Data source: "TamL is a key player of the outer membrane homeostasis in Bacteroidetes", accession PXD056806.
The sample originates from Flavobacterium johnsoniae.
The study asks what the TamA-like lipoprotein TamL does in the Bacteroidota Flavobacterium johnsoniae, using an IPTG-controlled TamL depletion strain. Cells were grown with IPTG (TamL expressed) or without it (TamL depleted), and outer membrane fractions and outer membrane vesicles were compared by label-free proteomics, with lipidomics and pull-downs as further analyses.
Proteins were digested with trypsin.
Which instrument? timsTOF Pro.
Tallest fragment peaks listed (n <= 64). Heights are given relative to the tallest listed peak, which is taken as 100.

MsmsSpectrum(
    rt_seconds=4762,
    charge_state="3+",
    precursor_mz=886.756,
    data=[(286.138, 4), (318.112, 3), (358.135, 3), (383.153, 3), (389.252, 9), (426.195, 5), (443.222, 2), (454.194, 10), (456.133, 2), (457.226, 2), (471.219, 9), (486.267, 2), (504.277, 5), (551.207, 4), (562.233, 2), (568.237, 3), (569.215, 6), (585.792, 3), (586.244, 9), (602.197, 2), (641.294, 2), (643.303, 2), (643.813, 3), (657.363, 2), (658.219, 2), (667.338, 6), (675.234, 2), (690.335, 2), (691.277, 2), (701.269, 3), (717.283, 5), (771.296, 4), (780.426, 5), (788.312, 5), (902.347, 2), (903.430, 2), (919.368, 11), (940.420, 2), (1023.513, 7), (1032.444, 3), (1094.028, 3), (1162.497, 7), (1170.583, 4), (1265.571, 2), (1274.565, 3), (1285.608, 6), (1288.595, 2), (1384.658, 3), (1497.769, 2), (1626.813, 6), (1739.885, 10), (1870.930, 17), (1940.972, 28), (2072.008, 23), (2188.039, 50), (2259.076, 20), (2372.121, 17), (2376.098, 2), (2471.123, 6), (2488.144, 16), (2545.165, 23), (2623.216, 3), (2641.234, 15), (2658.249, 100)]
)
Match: LGDNADMAMIELVDFNELYN[Deamidated]GGKK (prob. 0.99)
Elemental formula: C115H180N28O40S2
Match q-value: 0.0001
Residues whose order the peaks leave open: N16-E17, G21-K24
Ions assigned:
286.138: b3
318.112: ADM internal
358.135: GDNA internal
383.153: b4-NH3
389.252: y4
443.222: a5
454.194: b5-NH3
457.226: ELVD internal
471.219: b5
504.277: y5
568.237: b6-H2O
569.215: b6-NH3
585.792: y10 2+
586.244: b6
643.303: y11 2+
667.338: y6
717.283: b7
771.296: b8-NH3
780.426: y7
788.312: b8
902.347: b9-NH3
919.368: b9
1023.513: y9
1032.444: b10
1170.583: y10
1274.565: b12
1285.608: y11
1384.658: y12
1497.769: y13
1626.813: y14
1739.885: y15
1870.930: y16
2188.039: y19
2259.076: y20
2471.123: y22-NH3
2488.144: y22
2545.165: y23
2658.249: parent